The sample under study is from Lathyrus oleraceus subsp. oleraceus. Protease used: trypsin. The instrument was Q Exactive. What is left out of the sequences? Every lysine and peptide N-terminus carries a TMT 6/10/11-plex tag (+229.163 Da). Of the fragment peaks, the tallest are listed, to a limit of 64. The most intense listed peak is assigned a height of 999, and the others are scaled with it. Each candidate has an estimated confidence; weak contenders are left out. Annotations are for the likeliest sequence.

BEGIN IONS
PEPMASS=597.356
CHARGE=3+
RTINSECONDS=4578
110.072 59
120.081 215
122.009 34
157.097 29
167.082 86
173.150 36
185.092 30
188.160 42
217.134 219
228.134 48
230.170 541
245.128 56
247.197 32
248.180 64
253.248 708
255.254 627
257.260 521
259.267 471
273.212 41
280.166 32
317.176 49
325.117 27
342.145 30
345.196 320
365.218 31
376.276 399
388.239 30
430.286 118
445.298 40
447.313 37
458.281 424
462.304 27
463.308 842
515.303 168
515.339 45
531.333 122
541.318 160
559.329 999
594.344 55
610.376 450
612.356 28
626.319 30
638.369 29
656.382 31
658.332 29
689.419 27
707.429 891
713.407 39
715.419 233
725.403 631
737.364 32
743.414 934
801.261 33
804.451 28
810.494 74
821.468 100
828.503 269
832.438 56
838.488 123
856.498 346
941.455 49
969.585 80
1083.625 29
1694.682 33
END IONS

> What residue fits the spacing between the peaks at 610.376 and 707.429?
The residue mass of proline (P) is 97.053, which matches the gap of 97.053.

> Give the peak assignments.
120.081 -> immonium F | 157.097 -> int(PS-CO) | 167.082 -> int(PS-H2O) | 185.092 -> int(PS) | 217.134 -> int(PF-CO) | 228.134 -> int(LN) | 230.170 -> cleaved tag | 245.128 -> int(PF) | 345.196 -> b1 | 376.276 -> y1 | 430.286 -> a2 | 445.298 -> y2-H2O | 458.281 -> b2 | 463.308 -> y2 | 531.333 -> a3 | 541.318 -> b3-H2O | 559.329 -> b3 | 610.376 -> y3 | 638.369 -> b4-H2O | 656.382 -> b4 | 689.419 -> y4-H2O | 707.429 -> y4 | 715.419 -> a5 | 725.403 -> b5-H2O | 743.414 -> b5 | 804.451 -> y5-NH3 | 821.468 -> y5 | 828.503 -> a6 | 838.488 -> b6-H2O | 856.498 -> b6 | 969.585 -> b7 | 1083.625 -> b8

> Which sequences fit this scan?
DLTPSILNPFSK (confidence 0.99)

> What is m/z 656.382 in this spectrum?
That's b4 at m/z 656.382, in other words the first 4 residues (DLTP), charge 1+.

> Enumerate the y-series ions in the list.
y1, y2, y3, y4 and y5.

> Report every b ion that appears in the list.
b1, b2, b3, b4, b5, b6, b7 and b8.

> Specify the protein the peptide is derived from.
glycerophosphodiester phosphodiesterase (KIW84_020282, A0A9D5B2C6, Pisum sativum), residues 449 to 460.